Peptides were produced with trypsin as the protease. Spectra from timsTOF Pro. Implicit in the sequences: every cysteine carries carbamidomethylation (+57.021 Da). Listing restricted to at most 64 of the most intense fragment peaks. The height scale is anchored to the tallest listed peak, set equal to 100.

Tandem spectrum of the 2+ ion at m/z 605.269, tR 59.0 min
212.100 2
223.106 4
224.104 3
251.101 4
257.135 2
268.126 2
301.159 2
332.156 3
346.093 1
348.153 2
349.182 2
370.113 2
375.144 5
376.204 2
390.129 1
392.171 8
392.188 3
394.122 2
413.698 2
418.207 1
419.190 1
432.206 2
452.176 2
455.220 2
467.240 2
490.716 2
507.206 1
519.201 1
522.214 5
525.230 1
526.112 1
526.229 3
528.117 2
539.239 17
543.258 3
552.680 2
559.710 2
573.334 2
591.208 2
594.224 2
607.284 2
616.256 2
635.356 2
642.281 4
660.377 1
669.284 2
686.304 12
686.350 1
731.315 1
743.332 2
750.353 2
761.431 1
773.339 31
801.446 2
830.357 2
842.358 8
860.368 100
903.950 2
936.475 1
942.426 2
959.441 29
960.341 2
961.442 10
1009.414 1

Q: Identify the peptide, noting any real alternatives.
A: SYVSSFFGCR 99%

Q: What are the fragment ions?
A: a(2) (223.106), b(2) (251.101), b(3)-H2O (332.156), y(3)-NH3 (375.144), y(3) (392.171), b(4)-H2O (419.190), y(4)-NH3 (522.214), y(4) (539.239), y(5)-NH3 (669.284), y(5) (686.304), y(6) (773.339), y(7)-H2O (842.358), y(7) (860.368), y(8)-NH3 (942.426), y(8) (959.441)

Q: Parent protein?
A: Sulfhydryl oxidase (LOC113107130, A0A6P6PYT6, Carassius auratus), residues 447 to 456 (shared; other genes: 2).